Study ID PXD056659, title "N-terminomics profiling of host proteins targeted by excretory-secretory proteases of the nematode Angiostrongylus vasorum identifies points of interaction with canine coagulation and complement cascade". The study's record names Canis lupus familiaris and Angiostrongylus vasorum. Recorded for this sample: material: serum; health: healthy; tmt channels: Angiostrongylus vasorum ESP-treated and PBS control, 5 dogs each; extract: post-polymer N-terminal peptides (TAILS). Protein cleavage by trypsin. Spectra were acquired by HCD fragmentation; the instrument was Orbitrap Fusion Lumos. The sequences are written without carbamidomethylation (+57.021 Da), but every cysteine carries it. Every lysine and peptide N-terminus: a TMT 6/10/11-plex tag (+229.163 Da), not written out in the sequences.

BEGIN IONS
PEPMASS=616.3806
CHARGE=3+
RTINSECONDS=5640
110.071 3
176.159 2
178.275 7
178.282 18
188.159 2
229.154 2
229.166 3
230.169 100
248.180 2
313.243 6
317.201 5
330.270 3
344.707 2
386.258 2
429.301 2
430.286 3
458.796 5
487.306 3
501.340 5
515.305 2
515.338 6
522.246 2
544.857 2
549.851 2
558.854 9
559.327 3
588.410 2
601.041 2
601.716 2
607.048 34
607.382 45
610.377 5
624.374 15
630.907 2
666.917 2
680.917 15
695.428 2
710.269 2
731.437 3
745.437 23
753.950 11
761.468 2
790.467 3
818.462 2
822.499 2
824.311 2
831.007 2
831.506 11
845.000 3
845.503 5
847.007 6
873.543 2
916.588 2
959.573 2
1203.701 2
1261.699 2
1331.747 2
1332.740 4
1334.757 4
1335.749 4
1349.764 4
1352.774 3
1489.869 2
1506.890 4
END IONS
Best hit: SIEKISMLE[Dehydrated]K
Est. probability: 90%
Mods: dehydration on E9 | Precursor mass error: -0.4 ppm | Matched intensity: 41% | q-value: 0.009 | Order taken from the database: E9-K10
Annotation: 230.169 [whole tag]; 317.201 [b1]; 430.286 [b2]; 458.796 [b4^2+]; 487.306 [y2]; 515.338 [b5^2+]; 549.851 [b6-H2O^2+]; 558.854 [b6^2+]; 559.327 [b3]; 610.377 [precursor-H2O^3+]; 624.374 [b7^2+]; 680.917 [b8^2+]; 731.437 [y4]; 818.462 [y5]; 916.588 [b4]